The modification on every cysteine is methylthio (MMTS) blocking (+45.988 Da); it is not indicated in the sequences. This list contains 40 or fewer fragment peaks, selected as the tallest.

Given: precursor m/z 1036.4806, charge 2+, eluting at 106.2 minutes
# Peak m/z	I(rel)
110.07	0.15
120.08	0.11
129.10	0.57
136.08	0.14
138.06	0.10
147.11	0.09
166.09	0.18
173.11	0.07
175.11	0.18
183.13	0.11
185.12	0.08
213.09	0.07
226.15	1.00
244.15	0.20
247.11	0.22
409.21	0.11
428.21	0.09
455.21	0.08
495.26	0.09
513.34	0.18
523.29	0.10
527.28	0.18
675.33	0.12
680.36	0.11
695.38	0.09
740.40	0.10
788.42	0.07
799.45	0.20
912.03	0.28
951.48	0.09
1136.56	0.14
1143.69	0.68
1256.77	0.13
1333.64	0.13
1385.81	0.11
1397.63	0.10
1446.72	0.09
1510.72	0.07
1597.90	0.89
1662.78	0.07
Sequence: VM[Oxidation]VSELNM[Oxidation]GQYLEEIER, good, 90%
Mods: oxidation on M2 and oxidation on M8
Share of listed intensity explained: 16%
Bond coverage: 7 of 16
Neutral mass: 2070.947 Da
Stretches of unproven order: V1-M2, V3-E5, N7-M8, G9-Q10, E13-R17
What each peak is:
imm Y 136.08
b2 247.11
b6 675.33
y6 788.42
y7 951.48
y9 1136.56
y11-CH4SO 1333.64
b12 1397.63
y12-CH4SO 1446.72
y12 1510.72

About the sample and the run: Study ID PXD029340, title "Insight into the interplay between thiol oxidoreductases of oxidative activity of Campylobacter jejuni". Species: Campylobacter jejuni subsp. jejuni 81116. Recorded for this sample: strain: 81116; genome: CP000814; material: cells; extract: periplasmic proteins (osmotic shock, TCA precipitation); medium: BHI with 5% fetal bovine serum; time: 16-18 h; setting: microaerobic, 37 °C. The digesting enzyme was trypsin. Instrument for these spectra: Q Exactive.